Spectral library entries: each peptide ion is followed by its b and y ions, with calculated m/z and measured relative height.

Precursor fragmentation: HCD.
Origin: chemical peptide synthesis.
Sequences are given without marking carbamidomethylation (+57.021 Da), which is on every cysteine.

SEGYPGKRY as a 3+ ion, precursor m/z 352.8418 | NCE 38
620.352  10000 y5
523.299  7607 y4
310.679  5225 y5++
182.081  1504 y1
466.277  1211 y3
338.182  750 y2
217.082  654 b2
840.436  192 y7

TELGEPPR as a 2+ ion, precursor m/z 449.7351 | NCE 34
668.373  10000 y6
369.224  8823 y3
555.289  8252 y5
231.098  7642 b2
175.119  5420 y1
498.267  1210 y4
797.415  817 y7
272.172  659 y2
344.182  350 b3

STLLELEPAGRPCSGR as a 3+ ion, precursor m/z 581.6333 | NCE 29
664.822  10000 y12++
721.364  8159 y13++
600.301  6157 y11++
479.238  5020 y9++
777.906  3481 y14++
543.759  2355 y10++
189.087  992 b2
302.171  920 b3
415.255  282 b4
175.119  115 y1

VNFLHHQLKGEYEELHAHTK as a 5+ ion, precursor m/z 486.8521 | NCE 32
456.257  10000 y4
593.315  8374 y5
657.310  7837 y11++
607.308  7827 y15+++
248.160  6934 y2
147.113  5957 y1
652.994  5713 y16+++
297.161  4856 y5++
353.703  4639 y6++
385.219  4373 y3
214.119  4014 b2
690.689  3428 y17+++
910.458  3330 y15++
564.278  3296 y9++
721.357  3293 y12++
706.399  2080 y6
835.442  1908 y7
964.485  1033 y8
777.899  961 y13++
481.241  957 y12+++
561.621  837 y14+++
418.225  818 y7++
361.187  729 b3
559.317  626 b9++
1313.612  606 y11

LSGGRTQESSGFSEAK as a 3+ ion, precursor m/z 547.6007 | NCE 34
764.355  10000 y15++
720.839  5371 y14++
218.150  1935 y2
147.113  1006 y1
201.123  929 b2
434.225  759 y4
812.378  712 y8
725.346  605 y7
638.314  594 y6
712.326  367 b14++
692.329  316 y13++
347.193  300 y3
581.293  288 y5
941.421  241 y9
829.416  206 b8
1170.527  140 y11
700.374  96 b7
1060.502  94 b11
1069.480  73 y10
647.805  57 b13++
663.818  53 y12++
363.177  48 y7++
291.150  38 y5++

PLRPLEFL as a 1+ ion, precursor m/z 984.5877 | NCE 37
367.245  10000 b3
211.144  6323 b2
706.425  3826 b6
618.350  1572 y5
774.451  1351 y6
132.102  765 y1

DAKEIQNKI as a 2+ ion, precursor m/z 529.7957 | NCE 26
472.282  10000 y8++
436.764  6851 y7++
744.425  4910 y6
557.293  3496 b5
444.209  2996 b4
685.352  2915 b6
615.382  2832 y5
799.394  2139 b7
464.248  2039 b8++
502.298  1803 y4
260.197  1691 y2
374.240  1677 y3
927.489  1311 b8
872.520  1295 y7
187.071  1245 b2
132.102  1134 y1
315.166  1133 b3
343.179  146 b6++

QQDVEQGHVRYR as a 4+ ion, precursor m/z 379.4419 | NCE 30
458.249  10000 y7++
394.220  8682 y6++
522.770  6841 y8++
175.119  1589 y1
365.709  963 y5++
471.220  871 b4
297.180  760 y4++
572.305  578 y9++
372.151  507 b3
381.872  472 y9+++
338.182  396 y2

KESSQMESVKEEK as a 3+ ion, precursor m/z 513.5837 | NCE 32
719.393  10000 y6
560.267  6546 b5
705.824  6414 y12++
641.303  5837 y11++
533.293  5741 y4
848.436  5470 y7
258.145  4769 b2
276.155  4249 y2
696.819  4127 b12++
691.308  3460 b6
979.477  3271 y8
147.113  3070 y1
360.200  2924 y6++
405.198  2703 y3
632.298  2178 b11++
1006.451  1727 b9
597.787  1623 y10++
632.361  1271 y5
820.351  1182 b7
432.209  1163 b4
490.242  1152 y8++
907.383  1015 b8
424.722  712 y7++
554.271  694 y9++
316.684  590 y5++
267.150  558 y4++
345.177  543 b3
280.637  543 b5++
1107.535  412 y9
1194.567  271 y10
410.679  257 b7++
454.195  190 b8++
346.158  164 b6++
1134.546  114 b10
567.777  102 b10++